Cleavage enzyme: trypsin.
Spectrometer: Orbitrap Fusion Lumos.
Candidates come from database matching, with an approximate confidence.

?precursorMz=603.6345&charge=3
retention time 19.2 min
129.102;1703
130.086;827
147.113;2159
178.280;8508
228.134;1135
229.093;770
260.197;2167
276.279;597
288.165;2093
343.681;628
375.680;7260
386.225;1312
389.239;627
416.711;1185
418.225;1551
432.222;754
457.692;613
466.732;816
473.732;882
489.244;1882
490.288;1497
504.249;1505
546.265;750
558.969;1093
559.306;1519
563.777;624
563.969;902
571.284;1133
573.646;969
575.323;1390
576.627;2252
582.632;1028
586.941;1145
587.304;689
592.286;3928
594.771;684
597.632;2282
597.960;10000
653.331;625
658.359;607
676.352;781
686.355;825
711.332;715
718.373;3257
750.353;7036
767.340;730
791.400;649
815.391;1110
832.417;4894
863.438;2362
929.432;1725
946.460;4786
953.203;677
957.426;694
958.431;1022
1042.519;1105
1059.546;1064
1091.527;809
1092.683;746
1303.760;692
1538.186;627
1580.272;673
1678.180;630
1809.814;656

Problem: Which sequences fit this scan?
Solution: KIDM[Oxidation]VM[Oxidation]INNNNTELK 99%

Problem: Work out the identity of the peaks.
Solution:
y(1)	147.113
y(2)	260.197
y(3)	389.239
y(4)	490.288
y(6)	718.373
y(7)	832.417
y(7) 2+	416.711
y(8)	946.460
y(8) 2+	473.732
y(9)	1059.546
y(11) 2+	653.331
b(4)	504.249
b(6)	750.353
b(6) 2+	375.680
b(7)	863.438
b(7) 2+	432.222
b(8) 2+	489.244
b(9)	1091.527
b(9) 2+	546.265
y(1)-H2O	129.102
y(1)-NH3	130.086
y(5)-NH3	587.304
y(7)-NH3	815.391
y(8)-NH3	929.432
y(9)-NH3	1042.519
b(6)-CH4SO	686.355
b(10)-NH3 2+	594.771
precursor-H2O 3+	597.632
precursor-NH3 3+	597.960
internal IN	228.134
internal NN	229.093

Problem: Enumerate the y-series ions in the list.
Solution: y1, y2, y3, y4, y6, y7, y8, y9 and y11.